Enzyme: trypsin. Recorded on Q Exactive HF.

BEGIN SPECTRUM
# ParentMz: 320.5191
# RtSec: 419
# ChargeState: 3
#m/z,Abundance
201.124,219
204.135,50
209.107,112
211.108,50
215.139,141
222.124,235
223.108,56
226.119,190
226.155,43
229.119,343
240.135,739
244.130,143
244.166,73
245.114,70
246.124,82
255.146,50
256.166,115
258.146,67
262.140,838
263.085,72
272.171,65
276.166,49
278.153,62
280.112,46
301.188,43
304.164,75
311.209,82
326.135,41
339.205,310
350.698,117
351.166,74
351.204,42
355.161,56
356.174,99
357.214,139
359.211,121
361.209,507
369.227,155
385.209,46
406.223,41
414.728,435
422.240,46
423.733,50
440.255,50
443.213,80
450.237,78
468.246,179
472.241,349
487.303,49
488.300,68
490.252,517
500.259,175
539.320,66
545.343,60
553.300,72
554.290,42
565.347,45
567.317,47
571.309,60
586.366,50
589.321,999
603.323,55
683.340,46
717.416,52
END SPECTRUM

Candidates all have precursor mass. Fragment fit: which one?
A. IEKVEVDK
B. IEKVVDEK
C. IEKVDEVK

IEKVEVDK (A).

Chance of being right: 99%
What each peak is: 201.124: int VE-28, 211.108: int VE-18, 215.139: a2, 229.119: int VE, 240.135: int EK-18, 244.130: y2-18, 245.114: y2-17, 258.146: int EK, 262.140: y2, 339.205: int EKV-18, 350.698: y6-17^2+, 357.214: int EKV, 359.211: y6^2+, 361.209: y3, 414.728: y7-18^2+, 423.733: y7^2+, 443.213: int VEVD, 472.241: y4-18, 490.252: y4, 571.309: y5-18, 589.321: y5, 717.416: y6